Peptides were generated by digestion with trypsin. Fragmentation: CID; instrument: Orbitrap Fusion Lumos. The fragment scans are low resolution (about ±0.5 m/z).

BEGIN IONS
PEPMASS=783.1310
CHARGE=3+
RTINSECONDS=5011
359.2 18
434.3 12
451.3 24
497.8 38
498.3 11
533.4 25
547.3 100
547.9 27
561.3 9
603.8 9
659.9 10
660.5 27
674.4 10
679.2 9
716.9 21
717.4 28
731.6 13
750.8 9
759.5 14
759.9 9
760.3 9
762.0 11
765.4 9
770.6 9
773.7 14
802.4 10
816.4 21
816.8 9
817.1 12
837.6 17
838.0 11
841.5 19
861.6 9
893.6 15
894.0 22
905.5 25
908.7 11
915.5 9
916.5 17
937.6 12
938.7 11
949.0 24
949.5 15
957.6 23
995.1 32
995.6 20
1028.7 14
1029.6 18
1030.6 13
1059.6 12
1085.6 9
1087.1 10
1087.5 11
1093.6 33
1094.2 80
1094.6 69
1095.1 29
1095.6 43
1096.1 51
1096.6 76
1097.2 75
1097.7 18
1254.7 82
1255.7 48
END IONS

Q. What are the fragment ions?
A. 434.3: b(1), 561.3: y(5), 773.7: b(8)²⁺, 837.6: b(9)²⁺, 915.5: y(8), 937.6: b(11)²⁺, 995.1: b(12)²⁺ or b(3), 1028.7: y(9), 1087.5: b(14)²⁺, 1254.7: y(11), 1255.7: y(11) 13C

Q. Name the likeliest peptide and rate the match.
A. [+304.2071]-EQK[+304.2071]VPEILQLSDALR
ID confidence: 99%
Other candidates: none close

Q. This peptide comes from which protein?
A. Cysteine--tRNA ligase, cytoplasmic (CARS1, P49589), residues 604 to 618.

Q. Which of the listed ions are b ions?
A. b1, b8, b9, b11 and b14.

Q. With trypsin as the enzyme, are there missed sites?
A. 1, located after K3.

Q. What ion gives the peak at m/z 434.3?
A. The ion b(1) accounts for m/z 434.3: the first residue (E), charge 1+.